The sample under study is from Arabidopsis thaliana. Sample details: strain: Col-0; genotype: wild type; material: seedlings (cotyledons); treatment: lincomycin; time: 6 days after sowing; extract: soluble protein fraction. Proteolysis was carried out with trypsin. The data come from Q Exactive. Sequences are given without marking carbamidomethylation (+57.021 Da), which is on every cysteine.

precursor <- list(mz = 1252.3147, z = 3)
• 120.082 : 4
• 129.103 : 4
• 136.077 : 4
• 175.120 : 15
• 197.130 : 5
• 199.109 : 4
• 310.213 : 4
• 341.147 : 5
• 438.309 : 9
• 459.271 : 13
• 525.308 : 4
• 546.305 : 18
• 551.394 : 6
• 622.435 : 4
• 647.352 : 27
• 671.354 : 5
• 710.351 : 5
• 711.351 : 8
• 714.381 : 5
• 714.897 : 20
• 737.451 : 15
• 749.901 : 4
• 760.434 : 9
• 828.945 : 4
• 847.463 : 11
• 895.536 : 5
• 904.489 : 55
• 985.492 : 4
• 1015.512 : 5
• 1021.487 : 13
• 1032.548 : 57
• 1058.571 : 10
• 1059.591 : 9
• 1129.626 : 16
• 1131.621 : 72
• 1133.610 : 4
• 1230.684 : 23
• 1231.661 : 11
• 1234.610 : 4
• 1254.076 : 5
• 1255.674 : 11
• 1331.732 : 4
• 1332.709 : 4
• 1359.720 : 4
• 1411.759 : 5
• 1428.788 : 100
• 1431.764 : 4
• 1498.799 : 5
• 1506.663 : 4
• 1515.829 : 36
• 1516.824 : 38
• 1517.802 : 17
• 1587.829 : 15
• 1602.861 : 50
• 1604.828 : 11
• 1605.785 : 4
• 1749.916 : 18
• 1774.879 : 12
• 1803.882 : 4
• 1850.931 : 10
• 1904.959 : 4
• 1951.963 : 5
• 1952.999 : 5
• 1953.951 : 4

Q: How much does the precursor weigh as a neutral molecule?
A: 3753.922 Da, obtained as 3 × (m/z − 1.00728).

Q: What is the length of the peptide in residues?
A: 37 residues.

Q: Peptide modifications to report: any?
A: Modifications to report: none.

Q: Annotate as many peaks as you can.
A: y(1)+ (175.120), y(4)+ (459.271), y(5)+ (546.305), y(6)+ (647.352), y(7)+ (760.434), y(8)+ (847.463), y(9)+ (904.489), y(10)+ (1032.548), y(11)+ (1131.621), y(13)+ (1331.732), y(14)+ (1428.788), y(14)++ (714.897), y(15)+ (1515.829), y(16)+ (1602.861), y(17)+ (1749.916), y(18)+ (1850.931), b(4)+ (438.309), b(5)+ (551.394), b(6)+ (622.435), b(7)+ (737.451), b(9)+ (895.536), b(10)+ (1058.571), b(11)+ (1129.626), b(12)+ (1230.684), b(15)+ (1516.824), b(16)+ (1587.829), b(18)+ (1803.882), b(19)+ (1904.959), y(10)-NH3+ (1015.512), y(14)-NH3+ (1411.759), b(13)-NH3++ (671.354), b(14)-H2O++ (714.381), b(15)-H2O+ (1498.799), b(15)-H2O++ (749.901), b(17)-H2O++ (828.945), int. PV (197.130), int. PT (199.109), int. PVI (310.213), int. PTVVQ (525.308), imm(F) (120.082), imm(Y) (136.077)

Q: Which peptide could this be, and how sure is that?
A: KPVILADGTYATQSAASETTFSSPTVVQGSLTSGNLR
Match confidence: high, 99%

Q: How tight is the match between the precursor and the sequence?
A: We calculate m/z 1252.3093, so the error is +4.3 ppm.

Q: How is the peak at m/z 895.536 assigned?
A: The annotation at m/z 895.536 is b(9)+, which stands for the first 9 residues (KPVILADGT), charge 1+.

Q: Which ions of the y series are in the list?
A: y1, y4, y5, y6, y7, y8, y9, y10, y11, y13, y14, y15, y16, y17 and y18.

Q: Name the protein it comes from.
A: Coatomer subunit beta-1 (At4g31480, Q9SV21), residues 511 to 547 (shared; other genes: 1).